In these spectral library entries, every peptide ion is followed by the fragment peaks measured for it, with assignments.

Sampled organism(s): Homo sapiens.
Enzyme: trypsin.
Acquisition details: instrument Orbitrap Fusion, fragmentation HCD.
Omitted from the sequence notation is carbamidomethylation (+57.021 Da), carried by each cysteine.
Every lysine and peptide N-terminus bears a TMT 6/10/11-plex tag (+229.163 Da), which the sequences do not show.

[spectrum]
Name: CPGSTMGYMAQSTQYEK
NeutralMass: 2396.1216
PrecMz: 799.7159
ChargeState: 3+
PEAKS
101.070, 7% <immonium Q>
104.053, 23% <immonium M>
110.071, 5%
120.080, 4%
136.076, 67% <immonium Y>
149.514, 4%
149.520, 4%
149.526, 5%
149.532, 9%
149.539, 15%
149.545, 28%
149.553, 25%
149.559, 16%
149.565, 9%
149.572, 5%
149.578, 5%
171.076, 5%
173.452, 5%
173.462, 19%
175.118, 8%
200.102, 4% <internal-AQ>
203.084, 6% <internal-MA>
230.113, 5% <internal-TQ>
230.170, 36% <whole tag>
248.180, 17%
299.134, 5%
331.143, 4% <internal-MAQ>
352.132, 5% <internal-MGY>
357.674, 4%
376.275, 56% <y1>
389.718, 4% <y4-H2O++>
390.200, 23% <b1>
423.195, 7%
432.200, 8%
433.296, 7%
442.700, 4%
451.706, 9%
460.711, 20%
473.327, 7%
487.307, 7% <y2-H2O>
505.318, 54% <y2>
542.242, 12%
544.274, 9% <b3>
613.296, 5% <b4-H2O>
631.309, 11% <b4>
644.281, 4%
668.382, 87% <y3>
697.406, 7%
704.359, 5% <a5>
714.343, 9% <b5-H2O>
719.070, 4%
725.311, 12%
732.357, 30% <b5>
750.407, 5%
757.442, 6%
759.380, 6%
767.356, 29%
767.856, 43%
777.939, 6%
778.431, 15% <y4-H2O>
778.767, 39%
778.953, 21%
780.414, 6%
783.422, 4%
788.716, 6%
788.969, 11%
791.428, 7%
791.946, 23%
794.094, 4%
794.427, 8%
796.440, 33% <y4>
809.397, 9%
863.394, 24% <b6>
897.490, 36% <y5>
919.409, 4%
920.417, 100% <b7>
948.493, 9%
966.507, 5% <y6-H2O>
967.505, 7% <y6-NH3>
984.521, 56% <y6>
1055.481, 20% <a8>
1059.529, 4%
1076.553, 5%
1083.478, 75% <b8>
1088.576, 4%
1089.083, 11%
1095.550, 13% <y7-NH3>
1112.582, 19% <y7>
1120.074, 7%
1148.583, 7%
1183.618, 18% <y8>
1186.529, 4% <a9>
1214.519, 33% <b9>
1285.556, 22% <b10>
1413.619, 9% <b11>
1441.706, 6%
1442.729, 8%
1444.729, 5%
1445.719, 7%
1929.657, 4%
Confidence in the match: very high